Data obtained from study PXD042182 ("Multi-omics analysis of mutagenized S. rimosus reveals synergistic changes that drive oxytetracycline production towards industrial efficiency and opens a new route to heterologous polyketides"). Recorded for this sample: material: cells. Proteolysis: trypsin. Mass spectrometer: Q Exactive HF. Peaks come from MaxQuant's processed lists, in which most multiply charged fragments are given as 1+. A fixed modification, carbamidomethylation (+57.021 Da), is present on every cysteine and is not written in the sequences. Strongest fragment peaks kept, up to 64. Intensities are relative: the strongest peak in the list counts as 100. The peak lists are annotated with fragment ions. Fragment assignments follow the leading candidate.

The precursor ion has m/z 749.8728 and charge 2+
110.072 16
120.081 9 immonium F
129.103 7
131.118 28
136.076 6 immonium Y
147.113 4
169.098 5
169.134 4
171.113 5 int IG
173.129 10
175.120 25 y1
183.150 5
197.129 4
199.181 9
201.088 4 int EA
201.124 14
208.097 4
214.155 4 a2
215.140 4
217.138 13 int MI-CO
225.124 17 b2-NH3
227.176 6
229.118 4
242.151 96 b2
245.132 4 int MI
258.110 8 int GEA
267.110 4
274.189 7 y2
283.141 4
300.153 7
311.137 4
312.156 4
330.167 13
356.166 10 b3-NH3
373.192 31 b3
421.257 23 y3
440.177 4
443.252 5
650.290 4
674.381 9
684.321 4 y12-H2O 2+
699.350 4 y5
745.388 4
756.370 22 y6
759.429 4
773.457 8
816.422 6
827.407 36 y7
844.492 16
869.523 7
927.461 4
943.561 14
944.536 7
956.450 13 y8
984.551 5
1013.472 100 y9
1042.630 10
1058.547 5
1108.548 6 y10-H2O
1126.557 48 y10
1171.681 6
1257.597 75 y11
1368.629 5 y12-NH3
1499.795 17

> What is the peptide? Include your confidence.
1. LQMIGEAGYDFVR [firm, 99%]

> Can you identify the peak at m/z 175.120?
It is y1 at m/z 175.120: the last residue (R), charge 1+.

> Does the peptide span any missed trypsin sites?
No, none.

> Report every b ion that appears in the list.
b2 and b3.

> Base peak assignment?
Assignment for m/z 1013.472: y9, i.e. the last 9 residues (GEAGYDFVR), charge 1+.